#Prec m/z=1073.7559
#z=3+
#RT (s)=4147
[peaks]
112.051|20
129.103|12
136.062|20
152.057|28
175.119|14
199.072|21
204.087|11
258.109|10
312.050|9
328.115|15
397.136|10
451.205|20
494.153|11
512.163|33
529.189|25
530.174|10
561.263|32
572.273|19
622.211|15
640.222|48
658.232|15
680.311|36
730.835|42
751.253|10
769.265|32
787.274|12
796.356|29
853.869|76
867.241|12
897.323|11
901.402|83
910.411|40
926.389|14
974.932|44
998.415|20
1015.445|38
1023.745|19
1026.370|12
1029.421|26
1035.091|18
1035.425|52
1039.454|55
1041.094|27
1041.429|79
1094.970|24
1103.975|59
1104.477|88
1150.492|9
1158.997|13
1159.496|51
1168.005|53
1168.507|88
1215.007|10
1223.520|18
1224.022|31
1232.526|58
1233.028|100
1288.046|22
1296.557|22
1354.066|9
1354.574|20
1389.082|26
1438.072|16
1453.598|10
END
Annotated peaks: 175.12 = y1, 199.07 = b2-H3PO4, 258.11 = internal QE, 328.12 = b3-H3PO4, 451.21 = y7 2+, 530.17 = b5-H3PO4, 561.26 = y4, 572.27 = y9 2+, 658.23 = b6-H3PO4, 680.31 = y11 2+, 730.84 = y12 2+, 787.27 = b7-H3PO4, 796.36 = y13 2+, 853.87 = y14 2+, 867.24 = b7-H2O, 901.40 = y7, 910.41 = y15 2+, 974.93 = y16 2+, 998.42 = y8-NH3, 1015.45 = y8, 1039.45 = y17 2+, 1041.09 = parent-H3PO4 3+, 1041.43 = parent-H3PO4 3+ 13C, 1094.97 = y18-H2O 2+, 1103.98 = y18 2+, 1104.48 = y18 2+ 13C, 1159.00 = y19-H2O 2+, 1159.50 = y19-NH3 2+, 1168.01 = y19 2+, 1168.51 = y19 2+ 13C, 1223.52 = y20-H2O 2+, 1224.02 = y20-NH3 2+, 1232.53 = y20 2+, 1233.03 = y20 2+ 13C, 1288.05 = y21-NH3 2+, 1296.56 = y21 2+, 1354.07 = y22 2+, 1354.57 = y22 2+ 13C, 1389.08 = y23-NH3 2+, 1453.60 = y24-NH3 2+
Best candidate: ES[+79.9663]ESDQEQEEEIDMTSEKNPQDEQER
Estimated probability: 0.70
Other contenders: ESES[+79.9663]DQEQEEEIDMTSEKNPQDEQER, 0.30
Positional isomers that this scan does not fully resolve.

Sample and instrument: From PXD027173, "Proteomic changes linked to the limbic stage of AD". The sample analysed here came from Homo sapiens. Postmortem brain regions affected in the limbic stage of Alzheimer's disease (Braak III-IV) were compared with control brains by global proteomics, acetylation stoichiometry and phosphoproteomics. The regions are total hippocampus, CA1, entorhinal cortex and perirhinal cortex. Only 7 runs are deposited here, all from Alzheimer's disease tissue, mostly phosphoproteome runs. Digest: trypsin. Fragmentation: HCD; instrument: Q Exactive HF.